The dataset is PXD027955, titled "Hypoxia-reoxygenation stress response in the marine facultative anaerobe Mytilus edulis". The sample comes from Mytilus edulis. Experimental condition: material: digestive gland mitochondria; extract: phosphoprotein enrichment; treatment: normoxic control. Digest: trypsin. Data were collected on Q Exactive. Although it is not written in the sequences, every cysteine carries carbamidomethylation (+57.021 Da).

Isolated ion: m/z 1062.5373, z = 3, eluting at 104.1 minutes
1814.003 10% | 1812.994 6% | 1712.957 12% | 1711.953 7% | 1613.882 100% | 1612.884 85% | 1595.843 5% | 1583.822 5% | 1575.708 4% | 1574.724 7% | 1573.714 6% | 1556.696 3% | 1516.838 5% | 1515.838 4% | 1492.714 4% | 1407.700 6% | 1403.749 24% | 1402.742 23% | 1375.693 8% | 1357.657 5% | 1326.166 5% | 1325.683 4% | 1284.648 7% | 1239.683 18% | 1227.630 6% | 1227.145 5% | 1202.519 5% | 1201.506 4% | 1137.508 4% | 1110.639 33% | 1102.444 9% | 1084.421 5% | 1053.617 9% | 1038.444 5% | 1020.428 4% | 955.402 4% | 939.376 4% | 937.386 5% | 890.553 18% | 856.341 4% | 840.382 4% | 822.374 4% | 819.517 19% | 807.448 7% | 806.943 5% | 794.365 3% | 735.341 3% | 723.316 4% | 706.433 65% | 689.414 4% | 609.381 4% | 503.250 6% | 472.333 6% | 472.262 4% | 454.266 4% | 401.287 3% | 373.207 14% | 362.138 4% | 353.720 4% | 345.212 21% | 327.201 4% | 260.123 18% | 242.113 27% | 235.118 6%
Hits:
#1 TTGIVM[Oxidation]DSGDGVSHTVPIYEGYALPHAILR, likely, 75%
Precursor neutral mass: 3184.590 Da
Identified fragments:
y14 iso1: 1613.88
y14: 1612.88
y6: 706.43
y10: 1110.64
b3-H2O: 242.11
y12 iso1: 1403.75
y12: 1402.74
a4: 345.21
y7: 819.52
y8: 890.55
b3: 260.12
y11: 1239.68
b4: 373.21
y15 iso1: 1712.96
y16 iso1: 1814.00
y9: 1053.62
y15: 1711.95
b16 iso1: 1574.72
y14++ iso1: 807.45
y16: 1812.99
int. PH: 235.12
b16: 1573.71
int. PIYE: 503.25
y14-NH3: 1595.84
y13 iso1: 1516.84
y14++: 806.94
y6++: 353.72
b5-H2O: 454.27
y13: 1515.84
y5: 609.38
y6-NH3: 689.41
int. VM[Oxidation]D: 362.14
y3: 401.29